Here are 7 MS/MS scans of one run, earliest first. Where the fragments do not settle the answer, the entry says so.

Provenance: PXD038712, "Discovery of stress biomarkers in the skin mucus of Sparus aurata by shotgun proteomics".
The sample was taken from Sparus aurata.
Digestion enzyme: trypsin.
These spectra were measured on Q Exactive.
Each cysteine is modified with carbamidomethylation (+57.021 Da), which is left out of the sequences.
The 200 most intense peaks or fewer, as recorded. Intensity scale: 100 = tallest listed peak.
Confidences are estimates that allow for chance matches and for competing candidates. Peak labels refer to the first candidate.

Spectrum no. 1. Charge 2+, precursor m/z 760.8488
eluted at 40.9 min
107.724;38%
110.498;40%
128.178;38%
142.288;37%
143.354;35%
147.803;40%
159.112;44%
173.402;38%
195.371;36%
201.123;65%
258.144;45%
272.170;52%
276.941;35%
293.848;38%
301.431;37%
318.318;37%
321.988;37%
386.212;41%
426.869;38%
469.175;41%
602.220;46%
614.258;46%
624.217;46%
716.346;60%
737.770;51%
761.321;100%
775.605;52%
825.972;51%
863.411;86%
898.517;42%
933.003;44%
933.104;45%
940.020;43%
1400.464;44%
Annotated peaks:
y(2): 272.17
y(3): 386.21
y(6): 716.35
y(7): 863.41
a(2): 159.11
Leading candidate: SVQDNNFCAVNPR
Probability: 90%
Next best: n/a
Error: -0.5 ppm

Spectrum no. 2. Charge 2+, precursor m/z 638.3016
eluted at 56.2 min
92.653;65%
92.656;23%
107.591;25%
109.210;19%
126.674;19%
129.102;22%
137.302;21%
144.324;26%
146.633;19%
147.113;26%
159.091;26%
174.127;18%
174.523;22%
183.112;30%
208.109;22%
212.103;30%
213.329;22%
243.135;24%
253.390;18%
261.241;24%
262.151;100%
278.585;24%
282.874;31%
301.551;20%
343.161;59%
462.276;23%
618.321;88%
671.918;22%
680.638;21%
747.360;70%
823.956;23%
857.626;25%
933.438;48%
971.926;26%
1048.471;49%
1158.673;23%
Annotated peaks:
y(2): 262.15
y(5): 618.32
y(6): 747.36
y(7): 933.44
y(8): 1048.47
b(3): 343.16
immonium W: 159.09
Leading candidate: INDWELQDSR
Probability: 99%
Next best: n/a
Error: -0.4 ppm

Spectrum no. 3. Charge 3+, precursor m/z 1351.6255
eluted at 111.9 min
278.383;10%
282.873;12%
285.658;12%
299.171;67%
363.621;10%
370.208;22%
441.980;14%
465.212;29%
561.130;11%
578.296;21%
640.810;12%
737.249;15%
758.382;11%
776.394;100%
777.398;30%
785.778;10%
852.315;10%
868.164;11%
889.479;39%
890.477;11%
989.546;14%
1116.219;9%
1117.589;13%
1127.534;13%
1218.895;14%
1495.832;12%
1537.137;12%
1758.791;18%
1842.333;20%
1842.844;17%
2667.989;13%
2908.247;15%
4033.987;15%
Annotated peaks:
y(4): 465.21
y(5): 578.30
y(7): 776.39
y(8): 889.48
y(10): 1117.59
y(34)^2+: 1842.33
b(3): 299.17
b(4): 370.21
y(7)-H2O: 758.38
y(7) isotope: 777.40
y(8) isotope: 890.48
y(34)^2+ isotope: 1842.84
Leading candidate: ANIAPAPAQAPAHPTSTTPEFDDEFDDEEVLPTIGTCK
Probability: 60%
Next best: n/a

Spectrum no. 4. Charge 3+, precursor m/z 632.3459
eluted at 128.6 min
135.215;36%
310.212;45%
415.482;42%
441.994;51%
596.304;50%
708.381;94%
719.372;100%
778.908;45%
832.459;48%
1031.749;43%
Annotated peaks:
y(6): 719.37
y(7): 832.46
b(5): 708.38
Leading candidate: QRYFLVGAGAIGCELLK
Probability: 60%
Next best: n/a

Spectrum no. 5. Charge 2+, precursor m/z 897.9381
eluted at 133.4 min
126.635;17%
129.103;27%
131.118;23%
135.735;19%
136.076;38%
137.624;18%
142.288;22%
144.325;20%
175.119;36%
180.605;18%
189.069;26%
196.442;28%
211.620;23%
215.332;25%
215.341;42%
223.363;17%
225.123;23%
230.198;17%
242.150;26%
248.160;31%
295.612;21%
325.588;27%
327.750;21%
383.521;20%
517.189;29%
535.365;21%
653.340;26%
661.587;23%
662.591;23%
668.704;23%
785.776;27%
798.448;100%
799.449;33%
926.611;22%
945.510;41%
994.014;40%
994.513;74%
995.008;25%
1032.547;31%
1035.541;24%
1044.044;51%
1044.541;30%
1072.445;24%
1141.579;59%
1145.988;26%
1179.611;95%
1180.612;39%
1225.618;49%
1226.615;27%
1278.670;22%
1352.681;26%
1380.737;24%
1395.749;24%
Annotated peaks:
y(1): 175.12
y(7): 798.45
y(8): 945.51
y(9): 1032.55
y(10): 1179.61
y(11): 1278.67
b(5): 517.19
y(7) isotope: 799.45
y(10) isotope: 1180.61
Leading candidate: DGSQEVFSFPGDLQLR
Probability: 90%
Next best: n/a
Error: +1.8 ppm

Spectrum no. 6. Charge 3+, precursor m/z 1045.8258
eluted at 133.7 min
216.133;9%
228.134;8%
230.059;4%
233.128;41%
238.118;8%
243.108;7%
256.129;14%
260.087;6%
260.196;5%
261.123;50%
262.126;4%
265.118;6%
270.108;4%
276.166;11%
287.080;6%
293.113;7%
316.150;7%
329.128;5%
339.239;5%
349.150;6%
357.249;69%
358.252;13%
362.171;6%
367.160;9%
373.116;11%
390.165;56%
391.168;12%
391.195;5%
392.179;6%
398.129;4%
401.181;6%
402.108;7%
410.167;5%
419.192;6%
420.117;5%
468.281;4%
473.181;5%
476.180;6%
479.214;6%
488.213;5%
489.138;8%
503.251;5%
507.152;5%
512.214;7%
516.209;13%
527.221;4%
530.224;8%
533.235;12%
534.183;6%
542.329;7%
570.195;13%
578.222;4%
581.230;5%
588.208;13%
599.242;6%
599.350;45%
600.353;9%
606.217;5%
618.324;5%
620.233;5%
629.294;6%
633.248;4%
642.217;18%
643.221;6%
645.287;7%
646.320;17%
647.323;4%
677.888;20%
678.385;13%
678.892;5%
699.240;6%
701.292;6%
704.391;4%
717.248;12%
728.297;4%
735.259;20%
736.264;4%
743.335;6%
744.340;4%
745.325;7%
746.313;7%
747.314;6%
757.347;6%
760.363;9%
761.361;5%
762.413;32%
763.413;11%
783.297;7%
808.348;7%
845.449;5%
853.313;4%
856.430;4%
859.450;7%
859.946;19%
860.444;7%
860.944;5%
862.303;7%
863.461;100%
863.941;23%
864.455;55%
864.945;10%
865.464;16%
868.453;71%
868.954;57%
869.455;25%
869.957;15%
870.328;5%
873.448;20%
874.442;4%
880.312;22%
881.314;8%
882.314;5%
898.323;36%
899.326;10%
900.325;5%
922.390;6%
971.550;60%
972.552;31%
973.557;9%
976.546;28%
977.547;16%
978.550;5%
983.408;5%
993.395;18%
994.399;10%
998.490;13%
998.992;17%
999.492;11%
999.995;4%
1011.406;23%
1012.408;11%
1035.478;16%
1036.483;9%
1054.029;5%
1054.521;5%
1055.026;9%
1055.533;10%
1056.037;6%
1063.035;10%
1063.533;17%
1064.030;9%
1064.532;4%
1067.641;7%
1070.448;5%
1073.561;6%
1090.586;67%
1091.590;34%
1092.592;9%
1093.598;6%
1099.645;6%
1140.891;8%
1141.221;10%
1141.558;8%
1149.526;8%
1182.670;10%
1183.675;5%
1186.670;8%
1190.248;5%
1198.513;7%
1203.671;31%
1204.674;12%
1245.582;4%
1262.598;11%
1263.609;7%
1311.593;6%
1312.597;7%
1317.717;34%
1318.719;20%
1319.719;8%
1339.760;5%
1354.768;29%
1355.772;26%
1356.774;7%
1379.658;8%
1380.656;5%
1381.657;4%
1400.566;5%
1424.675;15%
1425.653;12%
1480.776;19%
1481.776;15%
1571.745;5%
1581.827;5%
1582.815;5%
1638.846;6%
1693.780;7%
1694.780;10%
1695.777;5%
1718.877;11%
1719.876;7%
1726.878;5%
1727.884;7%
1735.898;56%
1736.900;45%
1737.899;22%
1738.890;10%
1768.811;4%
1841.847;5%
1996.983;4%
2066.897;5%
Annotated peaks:
y(2): 260.20
y(3): 357.25
y(5): 542.33
y(6): 599.35
y(7): 762.41
y(8): 863.46
y(9): 976.55
y(10): 1090.59
y(11): 1203.67
y(12): 1317.72
y(13): 1480.78
y(14): 1581.83
y(15): 1638.85
y(16): 1735.90
y(16)^2+: 868.45
y(19)^2+: 1063.04
b(3): 260.09
b(4): 420.12
b(5): 507.15
b(6): 606.22
b(7): 735.26
b(8): 898.32
b(9): 1011.41
b(12): 1400.57
y(3)-H2O: 339.24
y(4)-NH3: 468.28
y(8)-H2O: 845.45
y(10)-NH3: 1073.56
y(16)-NH3: 1718.88
y(16)-H2O^2+: 859.45
y(16)-NH3^2+: 859.95
y(19)-H2O^2+: 1054.03
b(4)-H2O: 402.11
b(5)-H2O: 489.14
b(6)-H2O: 588.21
b(7)-H2O: 717.25
b(8)-H2O: 880.31
b(9)-H2O: 993.40
a(6): 578.22
a(8): 870.33
a(9): 983.41
internal-NL: 228.13
internal-PY-CO: 233.13
internal-PGT-H2O: 238.12
internal-GGQ: 243.11
internal-PGT: 256.13
internal-PY: 261.12
internal-TY: 265.12
internal-EY: 293.11
internal-SVE: 316.15
internal-PYE: 390.17
internal-YNL: 391.20
internal-VEY: 392.18
internal-PGTY: 419.19
internal-CSVE: 476.18
internal-SVEY: 479.21
internal-EYIP: 503.25
internal-PGTYN: 533.24
internal-PYEPGT: 645.29
internal-PGTYNL: 646.32
internal-PY isotope: 262.13
y(3) isotope: 358.25
internal-PYE isotope: 391.17
y(6) isotope: 600.35
internal-PGTYNL isotope: 647.32
b(7) isotope: 736.26
y(7) isotope: 763.41
y(16)-NH3^2+ isotope: 860.44
y(16)-NH3^2+ 2nd isotope: 860.94
y(16)^2+ isotope: 868.95
y(16)^2+ 2nd isotope: 869.46
y(16)^2+ 3rd isotope: 869.96
b(8)-H2O isotope: 881.31
b(8)-H2O 2nd isotope: 882.31
b(8) isotope: 899.33
b(8) 2nd isotope: 900.33
y(9) isotope: 977.55
y(9) 2nd isotope: 978.55
b(9)-H2O isotope: 994.40
b(9) isotope: 1012.41
y(19)^2+ isotope: 1063.53
y(19)^2+ 2nd isotope: 1064.03
y(19)^2+ 3rd isotope: 1064.53
y(10) isotope: 1091.59
y(10) 2nd isotope: 1092.59
y(10) 3rd isotope: 1093.60
y(11) isotope: 1204.67
y(12) isotope: 1318.72
y(12) 2nd isotope: 1319.72
y(13) isotope: 1481.78
y(16)-NH3 isotope: 1719.88
y(16) isotope: 1736.90
y(16) 2nd isotope: 1737.90
y(16) 3rd isotope: 1738.89
Leading candidate: DGSCSVEYIPYEPGTYNLNITYGGQPIK
Probability: 99%
Next best: n/a
Error: +0.4 ppm
Probably co-isolated: SNTGGQAFPQCVFDHWQILPGDPCDPASKPGIVVTETR (4+, m/z 1046.25): y(2) 276.17, y(6) 704.39, y(9) 971.55, y(10) 1099.65, y(11) 1186.67, y(13) 1354.77, y(16) 1726.88

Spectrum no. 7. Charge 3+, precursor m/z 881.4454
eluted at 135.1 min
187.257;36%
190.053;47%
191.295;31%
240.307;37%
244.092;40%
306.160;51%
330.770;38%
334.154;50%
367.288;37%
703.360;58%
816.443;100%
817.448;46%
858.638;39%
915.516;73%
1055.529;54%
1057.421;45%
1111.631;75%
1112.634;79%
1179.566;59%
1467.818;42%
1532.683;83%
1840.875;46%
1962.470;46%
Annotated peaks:
y(7): 703.36
y(8): 816.44
y(9): 915.52
y(11): 1111.63
b(9): 1055.53
y(8) isotope: 817.45
y(11) isotope: 1112.63
Leading candidate: ARIPFYGSYTEMDPVVIAAEGVEK
Probability: 60%
Next best: n/a